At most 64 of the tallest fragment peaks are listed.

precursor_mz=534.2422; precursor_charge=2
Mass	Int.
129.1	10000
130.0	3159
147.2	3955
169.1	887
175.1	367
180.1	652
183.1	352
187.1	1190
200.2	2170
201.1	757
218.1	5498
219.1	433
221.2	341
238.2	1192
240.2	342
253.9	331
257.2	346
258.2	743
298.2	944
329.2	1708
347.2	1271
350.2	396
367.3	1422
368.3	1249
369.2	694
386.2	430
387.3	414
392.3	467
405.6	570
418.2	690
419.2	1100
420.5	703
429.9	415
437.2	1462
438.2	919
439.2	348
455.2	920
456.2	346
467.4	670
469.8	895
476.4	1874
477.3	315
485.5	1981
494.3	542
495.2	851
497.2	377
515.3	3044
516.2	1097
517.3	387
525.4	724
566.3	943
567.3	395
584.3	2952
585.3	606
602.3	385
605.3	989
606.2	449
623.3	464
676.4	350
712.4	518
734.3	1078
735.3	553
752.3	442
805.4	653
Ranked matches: {"EGAKS(ph)PAEAK": "99%"}
Molecular formula: C41H71N12O19P
Precursor error: +0.2 ppm
Taxon: Mus musculus
Measured neutral mass: 1066.470 Da
Ions assigned: 129.1 -> y1-H2O, 147.2 -> y1, 169.1 -> b2-H2O, 187.1 -> b2, 200.2 -> y2-H2O, 218.1 -> y2, 240.2 -> b3-H2O, 329.2 -> y3-H2O, 347.2 -> y3, 386.2 -> b4, 405.6 -> y7(2+), 418.2 -> y4, 455.2 -> b5-H3PO4, 456.2 -> b5-H3PO4 13C, 469.8 -> y9(2+), 485.5 -> precursor-H3PO4(2+), 497.2 -> y5-H2O, 515.3 -> y5, 516.2 -> y5 13C, 584.3 -> y6-H3PO4, 585.3 -> y6-H3PO4 13C, 623.3 -> b7-H3PO4, 712.4 -> y7-H3PO4, 752.3 -> b8-H3PO4

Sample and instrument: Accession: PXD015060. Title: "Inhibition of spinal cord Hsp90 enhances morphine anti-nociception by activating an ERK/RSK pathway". The biological source of the sample is Mus musculus. Sample details: material: spinal cord lysate; extract: SDS-PAGE gel slice, in-gel trypsin digest. Tandem mass spectra were obtained on Orbitrap Fusion Lumos. Fragment masses are of low resolution, good to about 0.5 m/z.